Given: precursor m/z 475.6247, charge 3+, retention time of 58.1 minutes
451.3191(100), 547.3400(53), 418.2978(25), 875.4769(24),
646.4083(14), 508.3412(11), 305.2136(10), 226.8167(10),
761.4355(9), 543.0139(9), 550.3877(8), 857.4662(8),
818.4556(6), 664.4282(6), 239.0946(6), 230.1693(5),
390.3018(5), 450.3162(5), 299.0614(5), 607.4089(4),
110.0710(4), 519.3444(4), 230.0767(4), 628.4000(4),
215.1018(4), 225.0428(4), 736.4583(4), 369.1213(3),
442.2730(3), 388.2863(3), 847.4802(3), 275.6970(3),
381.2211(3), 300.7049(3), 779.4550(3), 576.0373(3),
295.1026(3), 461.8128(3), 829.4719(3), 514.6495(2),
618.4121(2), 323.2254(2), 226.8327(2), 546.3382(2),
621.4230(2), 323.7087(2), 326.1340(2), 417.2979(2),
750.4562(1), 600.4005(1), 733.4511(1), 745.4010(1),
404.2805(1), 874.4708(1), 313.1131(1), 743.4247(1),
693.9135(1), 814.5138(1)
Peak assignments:
215.10	internal-VD
230.08	internal-DGG
275.70	y2(2+)
305.21	cleaved tag
390.30	a1
418.30	b1
451.32	y1
519.34	a2
547.34	b2
550.39	y2
607.41	y3
618.41	a3
628.40	b3-H2O
646.41	b3
664.43	y4
743.42	b4-H2O
761.44	b4
779.46	y5
818.46	b5
847.48	a6
857.47	b6-H2O
875.48	b6
Rank 1: [+304.2071]-LEVDGGVK[+304.2071]
P(correct): 99%
Calculated mass: 1423.8532 Da | Precursor error: -0.6 ppm | Bond coverage: 7 of 7 | Observed mass: 1423.852 Da | Order not fixed by the main ion series: none

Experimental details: Peptides were generated by digestion with trypsin. Which instrument? Orbitrap Fusion Lumos.